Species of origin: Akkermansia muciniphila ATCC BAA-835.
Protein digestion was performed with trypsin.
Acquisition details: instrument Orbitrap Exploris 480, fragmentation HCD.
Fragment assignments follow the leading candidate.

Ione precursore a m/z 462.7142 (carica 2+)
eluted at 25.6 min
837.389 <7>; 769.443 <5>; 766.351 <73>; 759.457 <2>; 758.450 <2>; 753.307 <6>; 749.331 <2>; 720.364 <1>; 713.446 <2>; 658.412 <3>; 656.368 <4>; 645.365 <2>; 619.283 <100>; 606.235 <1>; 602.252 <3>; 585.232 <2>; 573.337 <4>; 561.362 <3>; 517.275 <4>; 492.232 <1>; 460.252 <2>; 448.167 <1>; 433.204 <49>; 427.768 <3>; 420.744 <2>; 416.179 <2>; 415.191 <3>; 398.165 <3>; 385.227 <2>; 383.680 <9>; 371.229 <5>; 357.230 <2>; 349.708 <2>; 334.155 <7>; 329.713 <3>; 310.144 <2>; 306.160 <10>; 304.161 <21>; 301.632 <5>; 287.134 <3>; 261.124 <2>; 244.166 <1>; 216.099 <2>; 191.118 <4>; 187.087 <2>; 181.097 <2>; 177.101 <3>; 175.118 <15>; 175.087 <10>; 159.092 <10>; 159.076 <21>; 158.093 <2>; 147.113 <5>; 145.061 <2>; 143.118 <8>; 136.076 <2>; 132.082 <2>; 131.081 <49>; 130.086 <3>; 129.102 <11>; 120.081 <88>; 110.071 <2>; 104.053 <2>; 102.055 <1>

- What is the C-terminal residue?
  That is arginine (R).

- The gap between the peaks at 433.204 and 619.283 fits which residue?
  With a residue mass of 186.079, tryptophan (W) matches the gap of 186.079.

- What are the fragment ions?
  175.12: y1
304.16: y2
433.20: y3
619.28: y4
310.14: y4(2+)
766.35: y5
383.68: y5(2+)
837.39: y6
159.08: b2
158.09: y1-NH3
287.13: y2-NH3
415.19: y3-H2O
416.18: y3-NH3
602.25: y4-NH3
301.63: y4-NH3(2+)
749.33: y5-NH3
131.08: a2
306.16: int FW-CO
334.16: int FW
102.06: immonium E
120.08: immonium F
159.09: immonium W

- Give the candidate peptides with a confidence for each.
  SAFWEER
ID confidence: 0.99

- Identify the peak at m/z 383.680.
  The peak at m/z 383.680 is assigned to y5(2+), which represents the last 5 residues (FWEER), charge 2+.